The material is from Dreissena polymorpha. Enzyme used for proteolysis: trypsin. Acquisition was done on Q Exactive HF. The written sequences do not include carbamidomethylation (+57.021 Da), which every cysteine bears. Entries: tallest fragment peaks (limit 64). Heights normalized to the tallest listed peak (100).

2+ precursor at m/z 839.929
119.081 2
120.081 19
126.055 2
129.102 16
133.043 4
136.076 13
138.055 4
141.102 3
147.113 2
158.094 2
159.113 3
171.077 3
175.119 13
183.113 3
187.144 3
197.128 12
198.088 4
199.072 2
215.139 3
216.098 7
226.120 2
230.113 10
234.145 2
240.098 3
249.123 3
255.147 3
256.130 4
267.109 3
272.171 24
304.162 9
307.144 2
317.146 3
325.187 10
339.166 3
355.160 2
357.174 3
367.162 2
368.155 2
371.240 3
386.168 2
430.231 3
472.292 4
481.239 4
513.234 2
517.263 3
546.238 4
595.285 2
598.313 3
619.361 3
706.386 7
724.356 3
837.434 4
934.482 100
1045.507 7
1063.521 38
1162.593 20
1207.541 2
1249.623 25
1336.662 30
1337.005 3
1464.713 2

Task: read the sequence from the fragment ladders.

The precursor's neutral mass is 1677.843 Da, given m/z 839.929 and charge 2+.

y series read C-terminus first; origin at water plus a proton (19.018):
y1 175.119: +156.101 = R
y2 272.171: +97.052 = P
y3 371.240: +99.069 = V
y4 472.292: +101.052 = T
y5 619.361: +147.069 = F
y6 706.386: +87.025 = S
y7 837.434: +131.048 = M
y8 934.482: +97.048 = P
y9 1063.521: +129.039 = E
y10 1162.593: +99.072 = V
y11 1249.623: +87.030 = S
y12 1336.662: +87.039 = S
y13 1464.713: +128.051 = Q
Interval from the last y ion to the full peptide (MH+): 214.14 = maybe L/I + T; order not shown

The b-ion series, read from the N-terminus, with a start of 1.007 (one proton):
b2 215.139: +214.132 = maybe L/I + T; order not shown
b4 430.231: +215.092 = maybe N + T, or Q + S; order not shown
b5 517.263: +87.032 = S

Putting the steps together: [214.132]QSSVEPMSFTVPR. This is not a full sequence.

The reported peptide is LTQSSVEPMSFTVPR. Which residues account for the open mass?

The gap of 214.132 is LT, calculated 214.132.
Total: 1677.840 Da calculated, 1677.843 Da from the precursor.

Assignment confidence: secure, 99%
Peak identities:
120.081 F immonium
158.094 y1-17
175.119 y1
187.144 a2
197.128 b2-18
198.088 internal-QS-18
215.139 b2
216.098 internal-QS
230.113 internal-TQ
249.123 internal-FT
255.147 y2-17
272.171 y2
317.146 internal-TQS
325.187 b3-18
371.240 y3
430.231 b4
472.292 y4
517.263 b5
598.313 b6-18
619.361 y5
706.386 y6
724.356 y13-17^2+
837.434 y7
934.482 y8
1045.507 y9-18
1063.521 y9
1162.593 y10
1249.623 y11
1336.662 y12
1464.713 y13